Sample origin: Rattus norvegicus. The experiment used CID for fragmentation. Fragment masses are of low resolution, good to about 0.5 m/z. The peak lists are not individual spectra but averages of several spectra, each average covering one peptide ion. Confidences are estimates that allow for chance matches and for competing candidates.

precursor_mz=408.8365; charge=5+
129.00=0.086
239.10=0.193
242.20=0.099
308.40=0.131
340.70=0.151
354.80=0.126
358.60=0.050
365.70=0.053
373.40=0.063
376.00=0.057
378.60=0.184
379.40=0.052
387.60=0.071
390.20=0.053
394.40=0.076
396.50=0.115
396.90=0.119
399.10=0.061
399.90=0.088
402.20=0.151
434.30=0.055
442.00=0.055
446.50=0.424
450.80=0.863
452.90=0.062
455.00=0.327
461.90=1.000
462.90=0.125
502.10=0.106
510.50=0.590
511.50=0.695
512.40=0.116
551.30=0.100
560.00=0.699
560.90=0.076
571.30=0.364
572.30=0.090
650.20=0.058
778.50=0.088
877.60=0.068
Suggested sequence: IKPKPVEVQVITHHMQR [99%]
Modified residues: none
Elemental formula: C91H154N28O23S
Calculated mass: 2039.1462 Da
Share of listed intensity explained: 58%
Peaks accounted for:
129.00=0.086 <none>
239.10=0.193 <none>
242.20=0.099 <b2>
308.40=0.131 <none>
340.70=0.151 <b9^3>
354.80=0.126 <y5^2>
358.60=0.050 <none>
365.70=0.053 <none>
373.40=0.063 <none>
376.00=0.057 <none>
378.60=0.184 <none>
379.40=0.052 <none>
387.60=0.071 <none>
390.20=0.053 <none>
394.40=0.076 <none>
396.50=0.115 <none>
396.90=0.119 <b7^2>
399.10=0.061 <none>
399.90=0.088 <none>
402.20=0.151 <none>
434.30=0.055 <y3>
442.00=0.055 <none>
446.50=0.424 <b8^2>
450.80=0.863 <none>
452.90=0.062 <none>
455.00=0.327 <none>
461.90=1.000 <y7^2>
462.90=0.125 <none>
502.10=0.106 <none>
510.50=0.590 <b9^2>
511.50=0.695 <y8^2>
512.40=0.116 <none>
551.30=0.100 <b10-NH3^2 or b10-H2O^2>
560.00=0.699 <b10^2>
560.90=0.076 <none>
571.30=0.364 <y4>
572.30=0.090 <y4 M+1>
650.20=0.058 <none>
778.50=0.088 <y13-H2O^2>
877.60=0.068 <none>